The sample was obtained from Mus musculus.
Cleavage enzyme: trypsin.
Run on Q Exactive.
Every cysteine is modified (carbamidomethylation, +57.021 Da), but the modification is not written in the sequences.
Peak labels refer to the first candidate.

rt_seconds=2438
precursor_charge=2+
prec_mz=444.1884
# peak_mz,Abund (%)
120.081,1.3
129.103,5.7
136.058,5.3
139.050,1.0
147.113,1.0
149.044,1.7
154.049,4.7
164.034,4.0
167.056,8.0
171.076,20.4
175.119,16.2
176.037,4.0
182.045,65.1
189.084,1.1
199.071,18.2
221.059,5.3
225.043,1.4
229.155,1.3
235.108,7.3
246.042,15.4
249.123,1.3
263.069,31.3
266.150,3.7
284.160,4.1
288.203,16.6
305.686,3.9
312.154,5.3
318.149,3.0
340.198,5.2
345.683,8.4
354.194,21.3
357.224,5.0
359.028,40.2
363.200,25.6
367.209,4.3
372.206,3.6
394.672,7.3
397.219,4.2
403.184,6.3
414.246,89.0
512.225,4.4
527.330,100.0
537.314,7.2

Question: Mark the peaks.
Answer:
y1+ 175.119
b2-CH4SO+ 199.071
b2+ 263.069
y2+ 288.203
b3-CH4SO+ 312.154
internal M[Oxidation]LG 318.149
y3-H3PO4+ 357.224
y4-H3PO4+ 414.246
y4+ 512.225
y5-H3PO4+ 527.330

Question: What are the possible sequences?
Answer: DM[Oxidation]LGS[Phospho]LR
How sure: very high
Other contenders: none close